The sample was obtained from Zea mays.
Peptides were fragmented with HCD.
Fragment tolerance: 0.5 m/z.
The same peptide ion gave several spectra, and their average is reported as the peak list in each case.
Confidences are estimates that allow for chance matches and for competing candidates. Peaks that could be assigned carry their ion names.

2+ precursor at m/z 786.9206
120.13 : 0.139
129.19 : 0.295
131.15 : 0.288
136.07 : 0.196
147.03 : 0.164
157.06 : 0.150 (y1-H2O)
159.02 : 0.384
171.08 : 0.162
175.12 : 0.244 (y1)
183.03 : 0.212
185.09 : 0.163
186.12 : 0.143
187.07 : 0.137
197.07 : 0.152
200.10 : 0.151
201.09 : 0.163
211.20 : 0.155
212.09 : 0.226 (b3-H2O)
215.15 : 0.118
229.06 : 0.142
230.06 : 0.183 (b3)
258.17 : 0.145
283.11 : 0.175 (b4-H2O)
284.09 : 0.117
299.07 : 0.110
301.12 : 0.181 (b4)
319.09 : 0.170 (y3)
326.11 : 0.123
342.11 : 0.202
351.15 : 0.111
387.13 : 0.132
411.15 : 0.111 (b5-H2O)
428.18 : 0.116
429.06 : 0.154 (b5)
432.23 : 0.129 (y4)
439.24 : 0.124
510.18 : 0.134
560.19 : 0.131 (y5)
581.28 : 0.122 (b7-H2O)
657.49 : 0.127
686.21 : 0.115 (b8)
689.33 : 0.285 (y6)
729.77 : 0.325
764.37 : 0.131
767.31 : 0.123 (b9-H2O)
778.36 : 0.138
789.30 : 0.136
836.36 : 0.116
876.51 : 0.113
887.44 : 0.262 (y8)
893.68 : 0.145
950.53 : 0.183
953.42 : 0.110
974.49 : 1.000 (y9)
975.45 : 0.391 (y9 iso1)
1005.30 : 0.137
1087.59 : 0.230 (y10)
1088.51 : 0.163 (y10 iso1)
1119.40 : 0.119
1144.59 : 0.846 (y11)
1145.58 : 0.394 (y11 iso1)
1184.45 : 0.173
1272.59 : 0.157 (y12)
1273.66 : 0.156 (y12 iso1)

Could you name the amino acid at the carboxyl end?
R, arginine.

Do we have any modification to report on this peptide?
No modifications to list.

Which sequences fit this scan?
AASAQGISVVEQISGR - firm, 99%

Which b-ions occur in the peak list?
b3, b4, b5 and b8.

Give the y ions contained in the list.
y1, y3, y4, y5, y6, y8, y9, y10, y11 and y12.

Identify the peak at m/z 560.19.
mz=560.19; ion=y5; description=the last 5 residues (QISGR), charge 1+